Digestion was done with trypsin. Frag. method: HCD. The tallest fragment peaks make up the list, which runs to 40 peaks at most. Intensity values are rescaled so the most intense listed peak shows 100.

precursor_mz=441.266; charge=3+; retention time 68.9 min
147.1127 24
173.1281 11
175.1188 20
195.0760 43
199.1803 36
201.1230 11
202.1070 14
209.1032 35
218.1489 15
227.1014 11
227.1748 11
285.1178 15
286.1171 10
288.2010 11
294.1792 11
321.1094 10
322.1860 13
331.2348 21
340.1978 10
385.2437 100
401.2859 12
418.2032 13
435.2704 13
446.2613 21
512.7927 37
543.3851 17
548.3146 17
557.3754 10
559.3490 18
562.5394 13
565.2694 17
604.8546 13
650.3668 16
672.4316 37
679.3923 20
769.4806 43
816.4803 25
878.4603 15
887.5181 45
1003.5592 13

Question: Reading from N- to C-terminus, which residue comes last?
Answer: K, that is, lysine.

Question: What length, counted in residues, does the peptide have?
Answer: It has 13 residues.

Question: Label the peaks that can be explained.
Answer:
| m/z | ion |
|---|---|
| 147.11 | y1 +K |
| 218.15 | y2 +A |
| 331.23 | y3 +L |
| 446.26 | y4 +N[Deamidated] |
| 559.35 | y5 +L |
| 672.43 | y6 +L |
| 816.48 | y8 +GS |
| 887.52 | y9 +A |
| 512.79 | y10++ +H |
| 548.31 | y11++ +A |
| 604.85 | y12++ +I |
| 227.17 | b2 +LI |
| 435.27 | b4 +AH |
| 650.37 | b7 +AGS |
| 201.12 | y2-NH3 |
| 199.18 | a2 |
| 209.10 | AH internal |
| 322.19 | IAH internal |

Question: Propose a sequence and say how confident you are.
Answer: LIAHAGSLLN[Deamidated]LAK, 0.99

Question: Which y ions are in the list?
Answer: y1, y2, y3, y4, y5, y6, y8, y9, y10, y11 and y12.

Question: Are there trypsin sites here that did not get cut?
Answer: None present.